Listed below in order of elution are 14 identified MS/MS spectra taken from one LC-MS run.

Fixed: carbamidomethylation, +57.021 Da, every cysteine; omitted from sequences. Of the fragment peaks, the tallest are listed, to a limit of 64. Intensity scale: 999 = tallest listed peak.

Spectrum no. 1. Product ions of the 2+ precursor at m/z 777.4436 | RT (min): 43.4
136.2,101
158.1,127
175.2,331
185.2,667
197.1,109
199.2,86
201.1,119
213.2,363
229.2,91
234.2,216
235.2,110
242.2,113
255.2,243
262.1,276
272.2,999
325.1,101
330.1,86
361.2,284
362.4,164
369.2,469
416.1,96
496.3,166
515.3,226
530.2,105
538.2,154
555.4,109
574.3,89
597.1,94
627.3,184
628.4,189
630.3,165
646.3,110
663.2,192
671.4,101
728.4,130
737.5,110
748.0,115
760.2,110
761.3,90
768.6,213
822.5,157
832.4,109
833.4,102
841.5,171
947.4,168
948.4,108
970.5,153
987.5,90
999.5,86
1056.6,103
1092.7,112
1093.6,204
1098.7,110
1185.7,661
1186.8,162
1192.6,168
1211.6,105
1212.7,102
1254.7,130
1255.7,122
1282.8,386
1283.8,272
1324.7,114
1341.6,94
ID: LVRPSAIYVGPEPR [secure, 99%]
Modifications: none | Monoisotopic mass: 1552.8726 Da | Protein's organism: Mycolicibacterium smegmatis | Order taken from the database: L1-V2, P4-I7, Y8-V9, P11-E12
Annotated peaks: 136.2: immonium Y, 175.2: y1, 185.2: a2, 213.2: b2, 255.2: y2-NH3, 272.2: y2, 369.2: b3, 555.4: y5, 671.4: y12 2+, 737.5: b7, 768.6: prec-H2O 2+, 999.5: b9, 1056.6: b10, 1185.7: y11, 1186.8: y11 isotope, 1282.8: b12, 1283.8: b12 isotope, 1341.6: y12

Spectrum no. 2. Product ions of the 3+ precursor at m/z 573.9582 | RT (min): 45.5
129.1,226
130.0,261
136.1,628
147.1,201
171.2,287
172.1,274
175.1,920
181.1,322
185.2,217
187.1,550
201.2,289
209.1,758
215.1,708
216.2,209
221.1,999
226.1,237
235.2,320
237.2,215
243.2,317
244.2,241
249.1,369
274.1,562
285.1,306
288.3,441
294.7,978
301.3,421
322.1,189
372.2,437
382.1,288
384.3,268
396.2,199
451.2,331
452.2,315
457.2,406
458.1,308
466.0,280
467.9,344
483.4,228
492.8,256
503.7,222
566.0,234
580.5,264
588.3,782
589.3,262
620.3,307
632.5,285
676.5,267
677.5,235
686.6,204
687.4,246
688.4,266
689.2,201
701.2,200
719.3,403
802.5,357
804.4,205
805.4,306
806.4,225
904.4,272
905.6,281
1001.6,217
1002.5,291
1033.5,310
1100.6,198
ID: TFAHYVAQDVHYLR [secure, 99%]
Modifications: none | Monoisotopic mass: 1718.8529 Da | Order taken from the database: T1-F2
Annotated peaks: 136.1: immonium Y, 175.1: y1, 221.1: a2, 226.1: y3 2+, 249.1: b2, 288.3: y2, 294.7: y4 2+, 396.2: b7 2+, 451.2: y3, 457.2: b4, 466.0: y7 2+, 467.9: y11 3+, 588.3: y4, 589.3: y4 isotope, 620.3: b5, 632.5: y10 2+, 687.4: y5, 701.2: y11 2+, 719.3: b6, 802.5: y6, 1001.6: y8, 1033.5: b9, 1100.6: y9

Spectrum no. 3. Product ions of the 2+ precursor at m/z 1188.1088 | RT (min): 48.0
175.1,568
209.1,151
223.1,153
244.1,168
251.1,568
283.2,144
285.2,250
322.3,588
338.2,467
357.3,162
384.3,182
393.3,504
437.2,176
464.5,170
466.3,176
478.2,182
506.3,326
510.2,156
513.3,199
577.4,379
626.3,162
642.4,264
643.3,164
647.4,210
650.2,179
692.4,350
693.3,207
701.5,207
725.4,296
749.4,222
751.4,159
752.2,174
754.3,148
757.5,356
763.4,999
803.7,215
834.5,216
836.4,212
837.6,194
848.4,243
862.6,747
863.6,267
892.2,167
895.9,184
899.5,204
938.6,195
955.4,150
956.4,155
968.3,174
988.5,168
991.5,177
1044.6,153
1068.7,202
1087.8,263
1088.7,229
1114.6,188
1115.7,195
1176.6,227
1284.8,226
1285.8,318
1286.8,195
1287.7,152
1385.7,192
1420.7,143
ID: LHAALADAVPPQSGTSIVHGDYR [secure, 99%]
Modifications: none | Monoisotopic mass: 2374.2030 Da | Protein's organism: Mycolicibacterium smegmatis | Order taken from the database: L1-H2, P10-V18, G20-D21
Annotated peaks: 175.1: y1, 223.1: a2, 251.1: b2, 322.3: b3, 338.2: y2, 393.3: b4, 506.3: b5, 510.2: y4, 577.4: b6, 647.4: y5, 692.4: b7, 693.3: b7 isotope, 757.5: y14 2+, 763.4: b8, 834.5: a9, 862.6: b9, 863.6: b9 isotope

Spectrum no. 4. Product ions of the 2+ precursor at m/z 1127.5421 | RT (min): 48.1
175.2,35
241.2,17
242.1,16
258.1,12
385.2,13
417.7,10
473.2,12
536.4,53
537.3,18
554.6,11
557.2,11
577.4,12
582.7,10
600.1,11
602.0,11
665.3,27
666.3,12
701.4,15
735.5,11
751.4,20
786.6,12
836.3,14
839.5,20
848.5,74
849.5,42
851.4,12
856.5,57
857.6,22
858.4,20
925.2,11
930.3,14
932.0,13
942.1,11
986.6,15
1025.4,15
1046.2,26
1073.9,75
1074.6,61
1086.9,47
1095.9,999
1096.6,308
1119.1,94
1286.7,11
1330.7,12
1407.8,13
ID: TRYDELM[Oxidation]TTAAEGPGATLGQR [probable, 90%]
Modifications: oxidation on M7 | Monoisotopic mass: 2253.0696 Da | Protein's organism: Mycolicibacterium smegmatis | Order taken from the database: T1-D4, L6-E12, G13-Q20
Annotated peaks: 175.2: y1, 536.4: b4, 537.3: b4 isotope, 665.3: b5, 666.3: b5 isotope, 839.5: y9-NH3, 856.5: y9, 857.6: y9 isotope

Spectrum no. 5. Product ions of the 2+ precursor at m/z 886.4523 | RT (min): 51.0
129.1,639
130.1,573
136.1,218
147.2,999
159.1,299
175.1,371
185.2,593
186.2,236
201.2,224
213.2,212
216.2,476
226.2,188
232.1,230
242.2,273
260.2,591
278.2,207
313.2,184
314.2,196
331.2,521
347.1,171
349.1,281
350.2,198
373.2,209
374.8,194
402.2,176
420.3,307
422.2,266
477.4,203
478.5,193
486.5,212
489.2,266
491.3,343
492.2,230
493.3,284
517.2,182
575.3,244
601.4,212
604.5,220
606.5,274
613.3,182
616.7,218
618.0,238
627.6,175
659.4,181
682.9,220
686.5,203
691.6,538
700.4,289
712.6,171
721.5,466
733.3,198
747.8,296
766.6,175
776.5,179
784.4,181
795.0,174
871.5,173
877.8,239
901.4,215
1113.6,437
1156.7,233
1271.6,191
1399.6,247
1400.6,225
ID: SQDWVERPDGTQILK [secure, 99%]
Modifications: none | Monoisotopic mass: 1770.8901 Da | Protein's organism: Mycolicibacterium smegmatis | Order taken from the database: S1-Q2, E6-R7, P8-D9, G10-T11
Annotated peaks: 129.1: y1-H2O, 147.2: y1, 159.1: immonium W, 216.2: b2, 242.2: y2-H2O, 260.2: y2, 313.2: b3-H2O, 314.2: b3-NH3, 331.2: b3, 373.2: y3, 489.2: a4, 517.2: b4, 659.4: y6, 700.4: b12 2+, 721.5: y12 2+, 871.5: y8, 901.4: b7, 1113.6: b9, 1156.7: y10, 1271.6: b11, 1399.6: b12, 1400.6: b12 isotope

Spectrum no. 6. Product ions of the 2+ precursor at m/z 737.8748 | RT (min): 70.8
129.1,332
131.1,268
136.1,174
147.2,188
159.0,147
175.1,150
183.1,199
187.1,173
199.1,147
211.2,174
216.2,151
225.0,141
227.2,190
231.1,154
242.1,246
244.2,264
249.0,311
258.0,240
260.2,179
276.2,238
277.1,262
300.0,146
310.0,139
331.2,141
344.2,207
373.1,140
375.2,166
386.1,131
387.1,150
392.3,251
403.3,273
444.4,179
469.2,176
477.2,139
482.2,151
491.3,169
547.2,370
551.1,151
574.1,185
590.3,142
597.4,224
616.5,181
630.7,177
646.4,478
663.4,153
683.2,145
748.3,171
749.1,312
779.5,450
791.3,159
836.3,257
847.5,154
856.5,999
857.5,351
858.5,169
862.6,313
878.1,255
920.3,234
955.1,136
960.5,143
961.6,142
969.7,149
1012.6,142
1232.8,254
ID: FEDAGVPIVGDDIK [secure, 99%]
Modifications: none | Monoisotopic mass: 1473.7351 Da | Protein's organism: Mycolicibacterium smegmatis | Order taken from the database: F1-E2, G5-V6, P7-I8, G10-D11
Annotated peaks: 129.1: y1-H2O, 147.2: y1, 242.1: y2-H2O, 249.0: a2, 260.2: y2, 277.1: b2, 375.2: y3, 392.3: b3, 547.2: y5, 646.4: y6, 856.5: y8, 857.5: y8 isotope, 1012.6: y10

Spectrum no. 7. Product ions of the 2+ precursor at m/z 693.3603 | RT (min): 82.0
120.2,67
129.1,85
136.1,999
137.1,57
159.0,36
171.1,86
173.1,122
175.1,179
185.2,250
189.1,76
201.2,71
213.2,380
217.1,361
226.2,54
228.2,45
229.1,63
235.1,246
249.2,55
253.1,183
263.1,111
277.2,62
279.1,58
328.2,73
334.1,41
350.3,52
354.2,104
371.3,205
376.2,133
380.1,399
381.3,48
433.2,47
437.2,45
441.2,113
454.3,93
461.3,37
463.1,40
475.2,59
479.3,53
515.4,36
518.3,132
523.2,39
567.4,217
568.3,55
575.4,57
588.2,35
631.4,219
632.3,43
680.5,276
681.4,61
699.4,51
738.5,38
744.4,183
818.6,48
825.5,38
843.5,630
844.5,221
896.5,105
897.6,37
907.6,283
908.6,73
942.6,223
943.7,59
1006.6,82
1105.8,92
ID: TDYVYLLM[Oxidation]PVR [secure, 99%]
Modifications: oxidation on M8 | Monoisotopic mass: 1384.7061 Da | Protein's organism: Mycolicibacterium smegmatis | Order taken from the database: T1-D2, P9-V10
Annotated peaks: 136.1: immonium Y, 175.1: y1, 189.1: a2, 217.1: b2, 354.2: y3-NH3, 371.3: y3, 380.1: b3, 381.3: b3 isotope, 454.3: y7 2+, 461.3: b4-H2O, 479.3: b4, 518.3: y4, 631.4: y5, 632.3: y5 isotope, 744.4: y6, 907.6: y7, 908.6: y7 isotope, 1006.6: y8

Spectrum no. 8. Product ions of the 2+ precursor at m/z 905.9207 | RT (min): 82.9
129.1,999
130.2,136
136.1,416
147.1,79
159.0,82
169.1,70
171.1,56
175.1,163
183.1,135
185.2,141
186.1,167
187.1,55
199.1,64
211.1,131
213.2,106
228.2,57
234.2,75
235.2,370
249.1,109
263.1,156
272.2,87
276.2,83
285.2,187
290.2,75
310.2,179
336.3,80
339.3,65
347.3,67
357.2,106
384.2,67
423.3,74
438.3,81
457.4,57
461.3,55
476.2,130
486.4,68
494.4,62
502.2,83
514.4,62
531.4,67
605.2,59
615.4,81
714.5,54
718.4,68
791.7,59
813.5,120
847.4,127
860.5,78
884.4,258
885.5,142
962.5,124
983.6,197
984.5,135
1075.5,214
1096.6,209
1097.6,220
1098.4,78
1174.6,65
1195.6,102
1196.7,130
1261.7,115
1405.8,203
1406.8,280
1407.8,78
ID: YVASESVLDELEGEDR [secure, 99%]
Modifications: none | Monoisotopic mass: 1809.8269 Da | Protein's organism: Mycolicibacterium smegmatis | Order taken from the database: Y1-V2, A3-E5, E10-L11, G13-E14
Annotated peaks: 175.1: y1, 235.2: a2, 263.1: b2, 272.2: y2-H2O, 290.2: y2, 476.2: y4, 605.2: y5, 847.4: y7, 962.5: y8, 1075.5: y9, 1174.6: y10, 1261.7: y11

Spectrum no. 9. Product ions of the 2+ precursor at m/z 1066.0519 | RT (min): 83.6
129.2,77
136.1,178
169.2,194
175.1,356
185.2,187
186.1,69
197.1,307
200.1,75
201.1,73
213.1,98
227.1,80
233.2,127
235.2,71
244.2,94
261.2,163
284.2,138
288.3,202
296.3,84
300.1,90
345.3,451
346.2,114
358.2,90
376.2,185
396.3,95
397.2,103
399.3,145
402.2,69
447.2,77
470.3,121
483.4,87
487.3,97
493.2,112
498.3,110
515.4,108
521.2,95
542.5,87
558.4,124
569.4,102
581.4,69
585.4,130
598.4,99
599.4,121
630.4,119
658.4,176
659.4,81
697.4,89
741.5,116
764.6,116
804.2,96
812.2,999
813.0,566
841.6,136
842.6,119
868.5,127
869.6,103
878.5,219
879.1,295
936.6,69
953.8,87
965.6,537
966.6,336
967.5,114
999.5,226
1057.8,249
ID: IFDALNNVESMRPAIDAVR [probable, 90%]
Modifications: none | Monoisotopic mass: 2130.0892 Da | Order taken from the database: I1-F2, L5-E9, S10-R12, P13-D16, A17-V18
Annotated peaks: 175.1: y1, 233.2: a2, 261.2: b2, 345.3: y3, 358.2: b3-H2O, 376.2: b3, 447.2: b4, 558.4: y10 2+, 741.5: y7, 878.5: y16 2+, 999.5: b9-NH3

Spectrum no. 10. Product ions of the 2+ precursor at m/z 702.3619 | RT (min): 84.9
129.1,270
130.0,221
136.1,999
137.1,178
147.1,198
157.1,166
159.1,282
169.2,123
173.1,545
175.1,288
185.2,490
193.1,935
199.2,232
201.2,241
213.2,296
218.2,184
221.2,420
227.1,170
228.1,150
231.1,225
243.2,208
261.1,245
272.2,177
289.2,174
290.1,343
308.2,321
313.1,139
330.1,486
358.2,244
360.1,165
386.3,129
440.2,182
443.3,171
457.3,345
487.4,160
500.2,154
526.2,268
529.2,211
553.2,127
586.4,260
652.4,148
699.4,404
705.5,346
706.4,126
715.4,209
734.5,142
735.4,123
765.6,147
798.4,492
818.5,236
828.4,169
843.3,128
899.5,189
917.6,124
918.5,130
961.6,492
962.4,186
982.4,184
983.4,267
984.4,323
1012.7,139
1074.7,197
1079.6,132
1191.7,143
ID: DDVLYVLEANPR [secure, 99%]
Modifications: none | Monoisotopic mass: 1402.7092 Da | Protein's organism: Mycolicibacterium smegmatis | Order taken from the database: none
Annotated peaks: 136.1: immonium Y, 157.1: y1-H2O, 175.1: y1, 213.2: b2-H2O, 231.1: b2, 272.2: y2, 330.1: b3, 386.3: y3, 440.2: y4-NH3, 443.3: b4, 457.3: y4, 586.4: y5, 699.4: y6, 705.5: b6, 706.4: b6 isotope, 798.4: y7, 818.5: b7, 961.6: y8, 962.4: y8 isotope, 1074.7: y9

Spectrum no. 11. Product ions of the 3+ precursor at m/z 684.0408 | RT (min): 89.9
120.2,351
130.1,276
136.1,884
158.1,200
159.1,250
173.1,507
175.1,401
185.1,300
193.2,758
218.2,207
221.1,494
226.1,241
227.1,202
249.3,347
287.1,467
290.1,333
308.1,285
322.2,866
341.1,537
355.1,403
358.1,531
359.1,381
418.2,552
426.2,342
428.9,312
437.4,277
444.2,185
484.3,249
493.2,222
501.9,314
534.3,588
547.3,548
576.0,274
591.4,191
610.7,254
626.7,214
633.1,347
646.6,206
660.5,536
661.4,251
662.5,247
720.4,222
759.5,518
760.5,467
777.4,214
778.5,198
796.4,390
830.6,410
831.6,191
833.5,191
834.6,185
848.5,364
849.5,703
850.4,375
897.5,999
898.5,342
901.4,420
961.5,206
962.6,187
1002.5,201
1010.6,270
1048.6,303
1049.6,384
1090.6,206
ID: QVIHALDPQFAAVLEGVSR [secure, 99%]
Modifications: none | Monoisotopic mass: 2049.1007 Da | Protein's organism: Mycolicibacterium smegmatis | Order taken from the database: V2-I3, H4-D7, P8-Q9, G16-S18
Annotated peaks: 120.2: immonium F, 158.1: y1-NH3, 175.1: y1, 341.1: b3, 418.2: y4, 501.9: b9 2+, 547.3: y5, 610.7: b11 2+, 646.6: b12 2+, 660.5: y6, 661.4: y6 isotope, 759.5: y7, 777.4: b7, 830.6: y8, 831.6: y8 isotope, 901.4: y9, 961.5: y18 2+, 1002.5: b9, 1048.6: y10

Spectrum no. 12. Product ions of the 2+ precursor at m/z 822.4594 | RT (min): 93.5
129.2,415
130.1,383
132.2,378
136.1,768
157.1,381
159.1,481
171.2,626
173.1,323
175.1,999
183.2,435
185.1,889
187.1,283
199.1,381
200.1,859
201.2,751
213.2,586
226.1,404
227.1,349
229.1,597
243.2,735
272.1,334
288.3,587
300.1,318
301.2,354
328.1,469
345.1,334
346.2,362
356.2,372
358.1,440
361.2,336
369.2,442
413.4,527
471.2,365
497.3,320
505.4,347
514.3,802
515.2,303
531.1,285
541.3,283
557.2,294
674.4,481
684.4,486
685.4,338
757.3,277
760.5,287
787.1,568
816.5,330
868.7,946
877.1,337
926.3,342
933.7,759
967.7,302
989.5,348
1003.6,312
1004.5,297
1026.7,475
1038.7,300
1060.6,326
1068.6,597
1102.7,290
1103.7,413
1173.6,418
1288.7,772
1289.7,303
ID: NQLGYTVALGIPELR [secure, 99%]
Modifications: none | Monoisotopic mass: 1642.9043 Da | Order taken from the database: N1-Q2, A8-L9, G10-I11, P12-E13
Annotated peaks: 136.1: immonium Y, 175.1: y1, 226.1: b2-NH3, 243.2: b2, 288.3: y2, 328.1: a3, 356.2: b3, 413.4: b4, 514.3: y4, 515.2: y4 isotope, 684.4: y6, 868.7: y8, 967.7: y9, 1068.6: y10, 1102.7: a11, 1288.7: y12, 1289.7: y12 isotope

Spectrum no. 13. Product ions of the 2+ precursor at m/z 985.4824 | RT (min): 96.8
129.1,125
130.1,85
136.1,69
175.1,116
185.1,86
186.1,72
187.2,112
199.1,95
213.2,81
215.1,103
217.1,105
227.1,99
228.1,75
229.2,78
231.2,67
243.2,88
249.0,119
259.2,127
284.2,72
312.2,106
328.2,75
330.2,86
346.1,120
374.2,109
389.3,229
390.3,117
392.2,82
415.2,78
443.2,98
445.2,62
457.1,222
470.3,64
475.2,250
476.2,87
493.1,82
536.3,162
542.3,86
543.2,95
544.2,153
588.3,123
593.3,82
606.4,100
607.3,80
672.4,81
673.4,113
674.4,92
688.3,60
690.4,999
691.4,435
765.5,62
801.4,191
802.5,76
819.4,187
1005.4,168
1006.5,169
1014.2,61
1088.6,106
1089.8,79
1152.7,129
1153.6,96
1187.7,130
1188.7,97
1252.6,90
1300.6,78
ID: EFDTLLVM[Oxidation]SVEPGFGGQK [secure, 99%]
Modifications: oxidation on M8 | Monoisotopic mass: 1968.9503 Da | Protein's organism: Mycolicibacterium smegmatis | Order taken from the database: E1-D3, L6-M8, S9-V10, G15-K18
Annotated peaks: 249.0: a2, 259.2: b2-H2O, 374.2: b3-H2O, 389.3: y4, 392.2: b3, 475.2: b4-H2O, 476.2: b4-H2O isotope, 493.1: b4, 536.3: y5, 588.3: b5-H2O, 593.3: y6, 606.4: b5, 672.4: y7-H2O, 673.4: y7-NH3, 690.4: y7, 691.4: y7 isotope, 801.4: y8-H2O or b7-NH3, 819.4: y8, 1005.4: y10, 1252.6: a11

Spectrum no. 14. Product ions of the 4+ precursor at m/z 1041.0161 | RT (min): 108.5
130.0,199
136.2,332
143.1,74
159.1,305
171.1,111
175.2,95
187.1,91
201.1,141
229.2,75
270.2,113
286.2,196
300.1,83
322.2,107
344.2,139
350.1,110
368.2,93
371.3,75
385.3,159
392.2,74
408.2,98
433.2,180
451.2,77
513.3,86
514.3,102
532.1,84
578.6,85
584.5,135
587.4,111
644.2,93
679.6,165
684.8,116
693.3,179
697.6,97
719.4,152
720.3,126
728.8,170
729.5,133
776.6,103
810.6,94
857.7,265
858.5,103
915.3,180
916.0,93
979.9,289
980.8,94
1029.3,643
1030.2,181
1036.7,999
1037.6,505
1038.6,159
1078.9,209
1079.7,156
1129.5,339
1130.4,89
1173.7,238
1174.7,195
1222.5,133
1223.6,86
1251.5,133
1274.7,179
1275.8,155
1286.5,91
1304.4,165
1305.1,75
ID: VADIDLFDHMNNAVYWTVVEDYLYTHPELLAQPLR [secure, 99%]
Modifications: none | Monoisotopic mass: 4160.0354 Da | Order taken from the database: V1-A2, I4-D5, L6-N12, V14-T17, V19-E20, Y22-Y24, P27-E28, P33-L34
Annotated peaks: 136.2: immonium Y, 143.1: a2, 159.1: immonium W, 171.1: b2, 175.2: y1, 270.2: y2-H2O, 286.2: b3, 371.3: a4, 385.3: y3, 513.3: y4, 514.3: b5, 584.5: y5, 587.4: y10 2+, 693.3: b12 2+, 697.6: y6, 719.4: y12 2+ or y18 3+, 728.8: b13 2+, 810.6: y7, 857.7: y14 2+, 915.3: y15 2+, 1029.3: y17 2+, 1036.7: y9, 1037.6: y9 isotope, 1078.9: y18 2+, 1129.5: y19 2+ or a10, 1173.7: y10, 1174.7: y10 isotope, 1274.7: y11, 1275.8: y11 isotope

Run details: Sample species: Mycolicibacterium smegmatis. Conditions of this sample: material: whole cells; medium: Middlebrook 7H9; time: mid-exponential phase (OD600 0.8); genotype: wild type. The proteins were cleaved with trypsin. The peptides were measured on Orbitrap Fusion. Expect fragment mass errors of up to 0.5 m/z.